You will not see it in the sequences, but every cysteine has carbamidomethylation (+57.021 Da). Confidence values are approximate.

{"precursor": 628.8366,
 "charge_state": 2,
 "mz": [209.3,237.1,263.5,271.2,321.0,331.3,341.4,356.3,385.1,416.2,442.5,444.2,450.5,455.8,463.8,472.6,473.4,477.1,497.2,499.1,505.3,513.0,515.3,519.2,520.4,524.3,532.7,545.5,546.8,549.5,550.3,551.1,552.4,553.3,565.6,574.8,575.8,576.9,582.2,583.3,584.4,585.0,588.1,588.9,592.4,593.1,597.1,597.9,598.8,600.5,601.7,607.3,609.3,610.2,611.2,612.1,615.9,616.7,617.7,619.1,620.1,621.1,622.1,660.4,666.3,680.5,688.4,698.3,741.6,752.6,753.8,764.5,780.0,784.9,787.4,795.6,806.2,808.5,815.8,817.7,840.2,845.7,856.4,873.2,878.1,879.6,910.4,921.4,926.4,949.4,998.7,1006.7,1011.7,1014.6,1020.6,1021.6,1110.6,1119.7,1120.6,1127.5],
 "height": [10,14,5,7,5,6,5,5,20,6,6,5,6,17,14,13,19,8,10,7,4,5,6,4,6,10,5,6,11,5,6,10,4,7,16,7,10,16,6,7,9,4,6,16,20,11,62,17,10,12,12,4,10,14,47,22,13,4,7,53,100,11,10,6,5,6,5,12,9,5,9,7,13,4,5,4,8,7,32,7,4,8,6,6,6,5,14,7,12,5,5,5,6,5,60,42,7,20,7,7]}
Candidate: HVAAAVM[Oxidation]TEAIK
Probability correct: 0.99
Precursor error: -0.6 ppm | Intensity explained: 25% | Cleavages seen: 6 of 11 | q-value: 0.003 | Measured neutral mass: 1255.659 Da
Labelled peaks: 209.3 is a(2), 237.1 is b(2), 331.3 is y(3), 463.8 is b(9)(2+), 549.5 is b(6), 620.1 is prec-18(2+), 926.4 is b(9), 949.4 is y(9), 1020.6 is y(10), 1021.6 is y(10) 13C, 1110.6 is b(11), 1119.7 is y(11), 1120.6 is y(11) 13C

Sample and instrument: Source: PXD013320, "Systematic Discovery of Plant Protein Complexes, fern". Sample from Ceratopteris richardii. Experimental condition: run type: fraction series; material: frond extract; extract: native extract, size exclusion chromatography. The enzyme used for digestion was trypsin. Instrument used: Orbitrap Fusion. Fragments were measured at unit resolution, so match them within 0.5 m/z.